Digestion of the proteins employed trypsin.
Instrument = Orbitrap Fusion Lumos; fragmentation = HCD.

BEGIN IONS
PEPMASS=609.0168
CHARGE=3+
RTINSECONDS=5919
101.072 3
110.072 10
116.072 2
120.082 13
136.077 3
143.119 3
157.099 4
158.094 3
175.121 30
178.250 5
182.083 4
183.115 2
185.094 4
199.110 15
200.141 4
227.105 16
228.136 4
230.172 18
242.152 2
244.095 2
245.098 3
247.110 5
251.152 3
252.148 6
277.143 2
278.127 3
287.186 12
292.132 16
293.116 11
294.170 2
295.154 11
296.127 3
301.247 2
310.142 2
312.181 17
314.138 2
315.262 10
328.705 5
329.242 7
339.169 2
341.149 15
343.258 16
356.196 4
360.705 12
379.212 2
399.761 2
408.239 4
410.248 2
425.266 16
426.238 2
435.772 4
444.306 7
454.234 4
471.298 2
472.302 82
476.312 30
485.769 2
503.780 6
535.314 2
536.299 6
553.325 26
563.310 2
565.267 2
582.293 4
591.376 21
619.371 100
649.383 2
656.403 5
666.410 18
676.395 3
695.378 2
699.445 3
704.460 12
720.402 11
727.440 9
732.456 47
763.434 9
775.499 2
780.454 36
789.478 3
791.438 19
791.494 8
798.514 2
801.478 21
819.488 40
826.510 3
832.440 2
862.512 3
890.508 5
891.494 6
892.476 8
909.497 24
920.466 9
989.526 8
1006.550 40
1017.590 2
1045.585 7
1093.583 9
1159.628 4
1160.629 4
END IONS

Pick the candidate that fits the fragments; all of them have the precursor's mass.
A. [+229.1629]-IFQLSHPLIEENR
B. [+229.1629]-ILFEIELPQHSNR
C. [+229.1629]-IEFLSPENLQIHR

It's C: [+229.1629]-IEFLSPENLQIHR. Match counts for b and y ions: 2 for A, 4 for B and 17 for C.

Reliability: secure, 99%
Ion assignments: 101.072 (imm. Q); 110.072 (imm. H); 120.082 (imm. F); 157.099 (internal-SP-28); 158.094 (y1-17); 175.121 (y1); 185.094 (internal-SP); 199.110 (internal-PE-28); 200.141 (internal-NL-28); 227.105 (internal-PE); 228.136 (internal-NL); 230.172 (cleaved tag); 242.152 (internal-LQ); 244.095 (internal-EN); 251.152 (internal-IH); 294.170 (y2-18); 295.154 (y2-17); 296.127 (internal-SPE-18); 312.181 (y2); 314.138 (internal-SPE); 315.262 (a1); 341.149 (internal-PEN); 343.258 (b1); 356.196 (internal-NLQ); 379.212 (internal-QIH); 408.239 (y3-17); 425.266 (y3); 444.306 (a2); 454.234 (internal-PENL); 472.302 (b2); 503.780 (y8^2+); 535.314 (y4-18); 536.299 (y4-17); 553.325 (y4); 582.293 (internal-PENLQ); 591.376 (a3); 619.371 (b3); 649.383 (y5-17); 666.410 (y5); 695.378 (internal-PENLQI); 704.460 (a4); 732.456 (b4); 763.434 (y6-17); 780.454 (y6); 791.494 (a5); 801.478 (b5-18); 819.488 (b5); 891.494 (y7-18); 892.476 (y7-17); 909.497 (y7); 989.526 (y8-17); 1006.550 (y8); 1017.590 (a7); 1045.585 (b7); 1093.583 (y9); 1159.628 (b8); 1160.629 (b8 iso1)